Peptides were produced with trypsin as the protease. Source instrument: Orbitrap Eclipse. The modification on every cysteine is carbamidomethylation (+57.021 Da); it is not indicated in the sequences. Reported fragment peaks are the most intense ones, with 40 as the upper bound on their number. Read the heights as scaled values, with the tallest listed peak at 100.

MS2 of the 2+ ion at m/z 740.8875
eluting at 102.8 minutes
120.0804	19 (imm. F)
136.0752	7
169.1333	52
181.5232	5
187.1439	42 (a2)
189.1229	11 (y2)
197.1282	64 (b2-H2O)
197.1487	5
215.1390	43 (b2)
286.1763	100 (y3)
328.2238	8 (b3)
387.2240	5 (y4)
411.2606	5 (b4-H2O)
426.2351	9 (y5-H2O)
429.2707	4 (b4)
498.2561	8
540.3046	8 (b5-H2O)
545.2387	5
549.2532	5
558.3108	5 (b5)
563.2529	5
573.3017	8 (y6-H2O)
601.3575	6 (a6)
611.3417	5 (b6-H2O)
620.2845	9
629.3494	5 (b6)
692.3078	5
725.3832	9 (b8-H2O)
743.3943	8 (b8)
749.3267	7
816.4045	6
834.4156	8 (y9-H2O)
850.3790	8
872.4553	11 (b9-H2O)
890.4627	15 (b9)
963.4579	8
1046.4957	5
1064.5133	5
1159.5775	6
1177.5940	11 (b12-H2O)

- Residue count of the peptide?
  15 residues.

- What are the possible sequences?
  TIITEAGGFFGTPVA
Estimated confidence: 0.99
Also possible: none close

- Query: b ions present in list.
  b2, b3, b4, b5, b6, b8 and b9.

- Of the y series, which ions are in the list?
  y2, y3 and y4.

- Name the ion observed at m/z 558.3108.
  The peak at m/z 558.3108 comes from b5, that is, the first 5 residues (TIITE), charge 1+.